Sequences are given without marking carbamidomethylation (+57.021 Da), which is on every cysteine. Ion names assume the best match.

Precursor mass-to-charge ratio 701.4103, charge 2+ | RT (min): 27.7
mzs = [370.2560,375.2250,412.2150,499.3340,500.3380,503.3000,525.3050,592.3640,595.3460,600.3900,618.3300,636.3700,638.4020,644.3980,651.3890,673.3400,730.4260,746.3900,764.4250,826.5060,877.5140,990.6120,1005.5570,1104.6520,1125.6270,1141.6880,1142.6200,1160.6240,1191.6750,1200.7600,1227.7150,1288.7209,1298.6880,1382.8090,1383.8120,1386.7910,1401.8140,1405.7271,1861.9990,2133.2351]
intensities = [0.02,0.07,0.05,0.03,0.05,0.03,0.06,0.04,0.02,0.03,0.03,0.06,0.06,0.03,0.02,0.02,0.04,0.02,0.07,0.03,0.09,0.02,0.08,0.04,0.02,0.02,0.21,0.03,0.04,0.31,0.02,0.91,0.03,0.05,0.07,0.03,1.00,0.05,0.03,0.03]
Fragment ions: {"375.2250": "y3+", "503.3000": "y8++", "525.3050": "b5+", "764.4250": "y6+", "877.5140": "y7+", "1005.5570": "y8+", "1104.6520": "y9+", "1142.6200": "b10+", "1191.6750": "y10+", "1288.7209": "y11+", "1401.8140": "precursor+"}
Sequence: IPSVQINFKDLK - secure, 99%
Modified residues: none | Calculated mass: 1400.8028 Da | Intensity explained: 67% | Backbone bonds with an ion: 8 of 11 | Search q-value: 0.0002 | Precursor neutral mass: 1400.806 Da | Order not fixed by the main ion series: N7-K9, L11-K12

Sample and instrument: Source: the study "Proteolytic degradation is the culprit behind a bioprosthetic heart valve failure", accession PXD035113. Sample from Homo sapiens. The protein sample was treated with trypsin for digestion. Tandem mass spectra were obtained on maXis.